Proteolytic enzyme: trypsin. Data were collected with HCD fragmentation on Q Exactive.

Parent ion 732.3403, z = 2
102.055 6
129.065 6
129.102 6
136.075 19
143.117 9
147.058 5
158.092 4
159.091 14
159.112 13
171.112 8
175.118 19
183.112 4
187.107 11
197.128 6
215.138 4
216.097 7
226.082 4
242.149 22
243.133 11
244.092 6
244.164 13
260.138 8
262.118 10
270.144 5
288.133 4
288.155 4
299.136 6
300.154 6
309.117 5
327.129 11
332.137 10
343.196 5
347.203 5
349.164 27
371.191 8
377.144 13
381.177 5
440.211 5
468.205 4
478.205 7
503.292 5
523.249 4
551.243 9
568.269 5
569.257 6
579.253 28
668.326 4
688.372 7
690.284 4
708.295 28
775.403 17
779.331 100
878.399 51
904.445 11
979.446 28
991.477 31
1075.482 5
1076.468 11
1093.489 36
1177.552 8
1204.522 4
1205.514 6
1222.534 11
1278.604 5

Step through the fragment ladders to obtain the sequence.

The precursor has m/z 732.3403 and charge 2+, which gives a neutral mass of 1462.666 Da.

y series, reading in from the C-terminus, initial value water plus a proton (19.018):
y1 175.118: +156.100 = R
y 349.164: +174.046 = tentatively A + C, or S + S, order unknown
y 478.205: +129.041 = E
y 579.253: +101.048 = T
y 708.295: +129.042 = E
y 779.331: +71.036 = A
y 878.399: +99.068 = V
y 979.446: +101.047 = T
y 1093.489: +114.043 = N
y 1222.534: +129.045 = E
From the end of the y ladder to the whole peptide (MH+): 241.14 = tentatively L/I + Q, order unknown

b ladder, read from the N-terminal end, beginning with a proton (1.007):
b 129.065: +128.058 = tentatively Q, or A + G, order unknown
b 242.149: +113.084 = L/I
b 371.191: +129.042 = E

Sequence with mass gaps: {128.058}LENTVAETE{174.046}R. Mass does not tell L from I, so L stands for either.

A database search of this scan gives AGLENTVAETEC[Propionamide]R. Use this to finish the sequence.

128.058 = AG (calculated 128.059)
174.046 = C[Propionamide] (calculated 174.046)
Calculated mass 1462.672 Da; observed 1462.666 Da.

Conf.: highly likely
Fragment assignments: 779.331 [y6], 878.399 [y7], 1093.489 [y9], 579.253 [y4], 708.295 [y5], 979.446 [y8], 349.164 [y2], 242.149 [b3], 175.118 [y1], 1076.468 [y9-NH3], 1222.534 [y10], 243.133 [internal LE], 332.137 [y2-NH3], 143.117 [internal GL-CO], 171.112 [internal GL], 371.191 [b4], 216.097 [internal NT], 478.205 [y3], 102.055 [immonium E], 244.092 [internal EN], 129.065 [b2], 1205.514 [y10-NH3], 300.154 [internal GLE], 569.257 [b6-NH3], 568.269 [b6-H2O], 1075.482 [y9-H2O], 343.196 [a4], 226.082 [internal EN-H2O], 158.092 [y1-NH3], 215.138 [internal LE-CO], 690.284 [y5-H2O], 1204.522 [y10-H2O], 468.205 [b5-NH3]